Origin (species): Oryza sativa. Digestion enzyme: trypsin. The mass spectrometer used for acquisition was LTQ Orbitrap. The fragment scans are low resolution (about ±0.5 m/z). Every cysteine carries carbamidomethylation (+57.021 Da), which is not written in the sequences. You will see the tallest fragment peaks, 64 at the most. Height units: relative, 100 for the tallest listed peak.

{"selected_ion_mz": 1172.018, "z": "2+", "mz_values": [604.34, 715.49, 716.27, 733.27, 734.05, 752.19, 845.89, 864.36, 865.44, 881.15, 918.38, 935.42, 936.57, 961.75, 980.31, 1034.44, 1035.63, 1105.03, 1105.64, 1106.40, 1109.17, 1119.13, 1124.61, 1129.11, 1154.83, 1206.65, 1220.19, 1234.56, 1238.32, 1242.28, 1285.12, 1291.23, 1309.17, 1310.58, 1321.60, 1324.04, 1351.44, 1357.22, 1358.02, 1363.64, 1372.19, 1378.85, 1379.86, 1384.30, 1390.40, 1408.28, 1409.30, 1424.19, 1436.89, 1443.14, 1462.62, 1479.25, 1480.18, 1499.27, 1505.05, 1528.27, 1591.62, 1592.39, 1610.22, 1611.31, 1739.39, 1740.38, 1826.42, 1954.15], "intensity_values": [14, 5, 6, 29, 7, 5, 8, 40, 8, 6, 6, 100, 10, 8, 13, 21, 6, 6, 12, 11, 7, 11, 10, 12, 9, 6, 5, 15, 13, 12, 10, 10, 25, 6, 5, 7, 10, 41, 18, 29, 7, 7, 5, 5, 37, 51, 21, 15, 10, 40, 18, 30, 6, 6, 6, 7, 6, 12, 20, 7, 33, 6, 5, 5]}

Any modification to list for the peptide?
No reportable modification.

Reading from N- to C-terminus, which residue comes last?
R = arginine.

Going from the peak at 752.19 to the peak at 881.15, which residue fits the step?
Gap 128.96: glutamate (E), residue mass 129.04.

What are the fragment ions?
604.34: y5, 733.27: y6 +E, 864.36: y7 +M, 935.42: y8 +A, 1034.44: y9 +V, 1105.64: y10 +A, 1234.56: y11 +E, 1363.64: y12 +E, 1462.62: y13 +V, 1591.62: y14 +E, 752.19: b7, 881.15: b8 +E, 980.31: b9 +V, 1109.17: b10 +E, 1238.32: b11 +E, 1309.17: b12 +A, 1408.28: b13 +V, 1739.39: b16 +AME, 716.27: y6-NH3, 918.38: y8-NH3, 1220.19: b11-H2O, 1291.23: b12-H2O, 1390.40: b13-H2O, 1592.39: b15-H2O, 865.44: y7+i, 936.57: y8+i, 1035.63: y9+i, 1409.30: b13+i, 1740.38: b16+i

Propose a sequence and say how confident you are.
SSDGEEFEVEEAVAMESQTIR - 99%

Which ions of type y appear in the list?
y5, y6, y7, y8, y9, y10, y11, y12, y13 and y14.